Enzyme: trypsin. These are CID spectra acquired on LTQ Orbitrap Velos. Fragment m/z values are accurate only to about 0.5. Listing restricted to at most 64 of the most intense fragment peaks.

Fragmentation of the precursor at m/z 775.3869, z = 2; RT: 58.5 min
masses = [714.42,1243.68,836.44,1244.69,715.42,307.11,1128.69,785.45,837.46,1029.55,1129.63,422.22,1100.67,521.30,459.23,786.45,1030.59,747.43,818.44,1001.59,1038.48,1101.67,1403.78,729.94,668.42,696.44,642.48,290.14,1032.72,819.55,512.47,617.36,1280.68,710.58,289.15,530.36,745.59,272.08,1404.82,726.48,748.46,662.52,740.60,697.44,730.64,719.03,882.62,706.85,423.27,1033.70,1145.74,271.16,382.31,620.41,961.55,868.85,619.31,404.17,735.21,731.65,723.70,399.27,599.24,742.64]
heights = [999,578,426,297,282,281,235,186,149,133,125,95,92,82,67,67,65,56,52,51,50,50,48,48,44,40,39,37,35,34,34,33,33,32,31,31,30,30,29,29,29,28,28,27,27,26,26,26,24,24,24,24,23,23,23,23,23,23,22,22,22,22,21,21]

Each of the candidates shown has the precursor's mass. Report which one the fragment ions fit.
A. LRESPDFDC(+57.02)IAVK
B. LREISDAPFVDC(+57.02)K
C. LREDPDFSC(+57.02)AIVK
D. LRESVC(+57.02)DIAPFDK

B, LREISDAPFVDC(+57.02)K. Ion types: b and y; matched: 6 for A, 18 for B, 5 for C and 5 for D.

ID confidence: 99%
Fragment matches:
289.15: y2-H2O
290.14: y2-NH3
307.11: y2
382.31: b3-NH3
399.27: b3
404.17: y3-H2O
422.22: y3
423.27: y3 13C
512.47: b4
521.30: y4
668.42: y5
696.44: b6-H2O
714.42: b6
715.42: b6 13C
719.03: y12(2+)
747.43: y6-H2O
785.45: b7
786.45: b7 13C
818.44: y7-H2O
819.55: y7-H2O 13C
836.44: y7
837.46: y7 13C
882.62: b8
1001.59: a9
1029.55: b9
1030.59: b9 13C
1038.48: y9
1100.67: a10
1128.69: b10
1129.63: b10 13C
1243.68: b11
1244.69: b11 13C
1280.68: y11
1403.78: b12
1404.82: b12 13C